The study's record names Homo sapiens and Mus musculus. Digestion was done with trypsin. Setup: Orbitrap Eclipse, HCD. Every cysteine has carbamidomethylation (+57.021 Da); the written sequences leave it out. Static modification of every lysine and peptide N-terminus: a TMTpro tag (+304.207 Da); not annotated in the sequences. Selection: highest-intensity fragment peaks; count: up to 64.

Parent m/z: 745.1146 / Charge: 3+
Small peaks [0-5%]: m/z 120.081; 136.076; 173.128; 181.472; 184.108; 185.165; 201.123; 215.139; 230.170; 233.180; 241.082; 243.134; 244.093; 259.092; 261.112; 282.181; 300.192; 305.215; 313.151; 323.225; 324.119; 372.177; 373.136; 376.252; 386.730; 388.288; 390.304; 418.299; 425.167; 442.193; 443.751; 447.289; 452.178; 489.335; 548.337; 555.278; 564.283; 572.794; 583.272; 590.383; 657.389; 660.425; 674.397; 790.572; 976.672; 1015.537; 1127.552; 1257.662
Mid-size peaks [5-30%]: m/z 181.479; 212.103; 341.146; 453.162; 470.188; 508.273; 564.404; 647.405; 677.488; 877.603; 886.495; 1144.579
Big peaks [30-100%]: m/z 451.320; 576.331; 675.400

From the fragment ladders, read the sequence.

The precursor, m/z 745.1146 with charge state 3+, has neutral mass 2232.322 Da.

y series, reading in from the C-terminus, initial value water plus a proton (19.018):
y1 451.320: +432.302 = K(+304.21)
y2 564.404: +113.084 = L/I
y3 677.488: +113.084 = L/I
y4 790.572: +113.084 = L/I
y5 877.603: +87.031 = S
y6 976.672: +99.069 = V
The last y ion falls 1256.66 short of MH+, which corresponds to unidentified residues

b ions read from the N-terminal end; the starting point is a proton (1.007):
b1 376.252: +375.245 = A with the terminal +304.21
b2 447.289: +71.037 = A
b3 576.331: +129.042 = E
b4 675.400: +99.069 = V
b6 886.495: +211.095 = possibly N + P (order not shown)
b7 1015.537: +129.042 = E
b8 1144.579: +129.042 = E
b9 1257.662: +113.083 = L/I

The steps fix AAEV<211.095>EELVSLLLK, where a mass stands for residues that they leave open. L stands for leucine or isoleucine, which have the same mass.

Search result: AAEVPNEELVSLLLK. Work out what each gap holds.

Gap 211.095 -> PN (211.096)
Calculated mass 2232.323 Da; observed 2232.322 Da.

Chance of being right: 99%
Peak annotations:
451.320: y1 +K
564.404: y2 +L
677.488: y3 +L
790.572: y4 +L
877.603: y5 +S
976.672: y6 +V
376.252: b1 +A
447.289: b2 +A
576.331: b3 +E
675.400: b4 +V
886.495: b6 +PN
1015.537: b7 +E
1144.579: b8 +E
1257.662: b9 +L
657.389: b4-H2O
1127.552: b8-NH3
548.337: a3
647.405: a4
173.128: int SL-CO
184.108: int PN-CO
201.123: int SL
212.103: int PN
215.139: int EL-CO
241.082: int EE-H2O
243.134: int EL
244.093: int NE
259.092: int EE
282.181: int LVS-H2O
300.192: int LVS
341.146: int PNE
372.177: int EEL
373.136: int NEE
470.188: int PNEE
583.272: int PNEEL
305.215: tag ion